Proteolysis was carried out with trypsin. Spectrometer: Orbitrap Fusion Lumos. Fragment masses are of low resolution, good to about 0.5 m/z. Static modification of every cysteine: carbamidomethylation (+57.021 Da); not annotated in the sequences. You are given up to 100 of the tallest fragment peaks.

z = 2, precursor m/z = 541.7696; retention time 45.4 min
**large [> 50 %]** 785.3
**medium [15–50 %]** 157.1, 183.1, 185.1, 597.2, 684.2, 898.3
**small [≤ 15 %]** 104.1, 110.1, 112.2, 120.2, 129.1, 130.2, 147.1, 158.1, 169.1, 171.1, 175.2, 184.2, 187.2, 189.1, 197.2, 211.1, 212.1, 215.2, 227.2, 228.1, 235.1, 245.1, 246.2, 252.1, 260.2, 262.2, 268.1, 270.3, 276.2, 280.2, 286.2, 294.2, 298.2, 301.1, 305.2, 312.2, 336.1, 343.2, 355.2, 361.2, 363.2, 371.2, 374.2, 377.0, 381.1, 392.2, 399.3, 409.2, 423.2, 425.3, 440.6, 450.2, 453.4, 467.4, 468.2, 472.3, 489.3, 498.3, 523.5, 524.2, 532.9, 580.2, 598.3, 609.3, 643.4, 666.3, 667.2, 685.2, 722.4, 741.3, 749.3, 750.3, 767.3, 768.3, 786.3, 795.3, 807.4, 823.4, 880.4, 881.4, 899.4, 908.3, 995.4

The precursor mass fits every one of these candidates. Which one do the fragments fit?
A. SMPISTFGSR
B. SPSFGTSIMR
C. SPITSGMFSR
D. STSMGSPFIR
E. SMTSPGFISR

SPITSGMFSR (C).

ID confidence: near certain
What each peak is: y1 +R (175.2), y2 +S (262.2), y3 +F (409.2), y5 +GM (597.2), y6 +S (684.2), y7 +T (785.3), y8 +I (898.3), y9++ +P (498.3), b2 +SP (185.1), b3 +I (298.2), b4 +T (399.3), y2-NH3 (245.1), y3-NH3 (392.2), y7-H2O (767.3), y9-H2O++ (489.3), b3-H2O (280.2), b4-H2O (381.1), a2 (157.1), prec-H2O++ (532.9), y5 iso1 (598.3), y6 iso1 (685.2), y7 iso1 (786.3), y8 iso1 (899.4)